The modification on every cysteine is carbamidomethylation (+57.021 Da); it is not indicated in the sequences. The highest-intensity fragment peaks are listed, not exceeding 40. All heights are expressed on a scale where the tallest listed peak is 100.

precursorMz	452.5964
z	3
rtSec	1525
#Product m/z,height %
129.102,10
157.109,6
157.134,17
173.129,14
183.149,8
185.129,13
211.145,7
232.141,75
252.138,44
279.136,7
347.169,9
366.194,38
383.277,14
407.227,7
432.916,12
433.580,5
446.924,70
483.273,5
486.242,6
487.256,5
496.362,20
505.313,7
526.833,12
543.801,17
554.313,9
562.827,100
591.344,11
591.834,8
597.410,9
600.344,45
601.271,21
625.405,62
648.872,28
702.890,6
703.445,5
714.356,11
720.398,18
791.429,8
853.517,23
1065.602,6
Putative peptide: RLLLEIDRDGR (99%)
Elemental formula: C57H102N20O18
Monoisotopic mass: 1354.7681 Da
Share of listed intensity explained: 75%
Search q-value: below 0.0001
From protein: DNA topoisomerase (ATP-hydrolyzing) (gyrBR, A0A0D8FW09)
Neutral mass: 1354.767 Da
Peak annotations:
y2 232.14
y3 347.17
y4^2 252.14
y6^2 366.19
y8^2 487.26
y9^2 543.80
y10^2 600.34
b3 383.28
b4 496.36
b5 625.41
b7 853.52
b8^2 505.31
b9^2 562.83
y1-18 157.11
y4-17 486.24
y5-17 601.27
y6-17 714.36
y10-17^2 591.83
b9-17^2 554.31
a5 597.41
prec-17^3 446.92

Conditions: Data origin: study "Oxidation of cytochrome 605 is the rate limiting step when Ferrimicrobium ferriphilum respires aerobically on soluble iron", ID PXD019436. Organism(s): Ferrimicrobium acidiphilum DSM 19497. The sample: strain: DSM 19497; material: cells. Cleavage enzyme: trypsin. MS/MS on Orbitrap Fusion, fragmentation by HCD.